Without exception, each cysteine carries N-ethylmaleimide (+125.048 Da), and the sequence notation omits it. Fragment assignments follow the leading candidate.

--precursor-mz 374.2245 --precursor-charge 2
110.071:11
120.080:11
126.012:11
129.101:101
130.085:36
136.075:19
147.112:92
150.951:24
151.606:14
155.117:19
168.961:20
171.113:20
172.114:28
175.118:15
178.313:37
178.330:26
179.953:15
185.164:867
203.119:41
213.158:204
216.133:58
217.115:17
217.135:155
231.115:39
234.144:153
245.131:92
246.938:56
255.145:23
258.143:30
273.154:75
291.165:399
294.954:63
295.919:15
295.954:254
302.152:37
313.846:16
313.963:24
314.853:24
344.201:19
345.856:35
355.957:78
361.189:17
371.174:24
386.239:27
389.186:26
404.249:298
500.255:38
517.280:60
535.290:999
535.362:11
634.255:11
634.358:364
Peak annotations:
535.29: y5
185.16: a2
291.17: y3
634.36: y6
404.25: y4
213.16: b2
217.14: internal ML-CO
234.14: y2
129.10: y1-H2O
245.13: internal ML
147.11: y1
273.15: y3-H2O
517.28: y5-H2O
216.13: y2-H2O
203.12: internal VM-CO
231.12: internal VM
302.15: internal MLG
130.09: y1-NH3
258.14: internal LGS
386.24: y4-H2O
389.19: internal MLGS
171.11: internal LG
344.20: b3
217.12: y2-NH3
Peptide candidates:
1. LVMLGSK | near certain
Elemental formula: C33H62N8O9S; Error: -2.1 ppm; Matched intensity: 82%; Cleavages seen: 6 of 6; Precursor neutral mass: 746.434 Da; Residues the ladder does not order: none

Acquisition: Organisms in this study: Yarrowia lipolytica and Rhodotorula toruloides. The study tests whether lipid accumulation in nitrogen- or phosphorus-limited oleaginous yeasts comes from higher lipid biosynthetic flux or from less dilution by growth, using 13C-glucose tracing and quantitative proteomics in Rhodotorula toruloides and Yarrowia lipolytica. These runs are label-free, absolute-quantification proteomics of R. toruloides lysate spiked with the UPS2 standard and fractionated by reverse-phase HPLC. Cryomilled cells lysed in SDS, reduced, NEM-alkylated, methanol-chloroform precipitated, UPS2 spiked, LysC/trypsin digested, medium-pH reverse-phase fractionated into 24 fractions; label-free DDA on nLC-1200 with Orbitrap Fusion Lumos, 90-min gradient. Conditions of this sample: strain: IFO0880; material: cells; method: label-free data-dependent acquisition, Orbitrap Fusion Lumos. For digestion, trypsin was used. The data were collected using HCD fragmentation.